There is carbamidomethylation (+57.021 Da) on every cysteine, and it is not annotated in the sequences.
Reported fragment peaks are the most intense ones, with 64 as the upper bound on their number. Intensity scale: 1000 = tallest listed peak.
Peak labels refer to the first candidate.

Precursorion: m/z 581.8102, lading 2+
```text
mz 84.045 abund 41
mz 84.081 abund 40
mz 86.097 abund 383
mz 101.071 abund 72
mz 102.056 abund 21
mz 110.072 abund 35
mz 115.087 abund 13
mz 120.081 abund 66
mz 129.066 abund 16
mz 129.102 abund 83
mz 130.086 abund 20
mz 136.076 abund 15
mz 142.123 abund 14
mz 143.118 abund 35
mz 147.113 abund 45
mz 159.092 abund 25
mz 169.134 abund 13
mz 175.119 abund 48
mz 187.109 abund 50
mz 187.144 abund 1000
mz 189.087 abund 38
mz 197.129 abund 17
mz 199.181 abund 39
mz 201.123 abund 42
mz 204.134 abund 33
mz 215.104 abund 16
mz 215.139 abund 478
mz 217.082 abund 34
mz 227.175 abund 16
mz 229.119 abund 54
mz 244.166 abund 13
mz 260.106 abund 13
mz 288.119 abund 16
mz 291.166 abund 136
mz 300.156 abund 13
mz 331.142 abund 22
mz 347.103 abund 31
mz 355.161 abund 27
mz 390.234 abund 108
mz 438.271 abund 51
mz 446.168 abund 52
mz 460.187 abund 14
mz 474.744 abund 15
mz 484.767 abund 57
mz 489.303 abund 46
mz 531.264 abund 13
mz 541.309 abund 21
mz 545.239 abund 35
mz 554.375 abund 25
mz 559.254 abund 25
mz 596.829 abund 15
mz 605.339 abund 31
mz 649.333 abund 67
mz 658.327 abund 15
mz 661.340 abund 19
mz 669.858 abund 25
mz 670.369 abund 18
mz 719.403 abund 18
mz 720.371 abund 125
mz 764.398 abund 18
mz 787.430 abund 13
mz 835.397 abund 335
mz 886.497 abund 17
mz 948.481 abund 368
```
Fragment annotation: nothing assigned
First choice: not identified
Precursor neutral mass: 1161.606 Da

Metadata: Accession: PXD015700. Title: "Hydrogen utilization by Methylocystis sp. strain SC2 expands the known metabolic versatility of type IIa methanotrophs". Species sampled: Methylocystis hydrogenophila. The study tests whether the type IIa methanotroph Methylocystis sp. strain SC2 can use hydrogen together with methane to raise biomass and protein yield. Cultures were grown at different CH4/O2 ratios with or without added H2, and their proteomes were compared by label-free proteomics. Recorded for this sample: strain: SC2; material: cells. Enzymatic digestion was performed using trypsin. Instrument for these spectra: Q Exactive.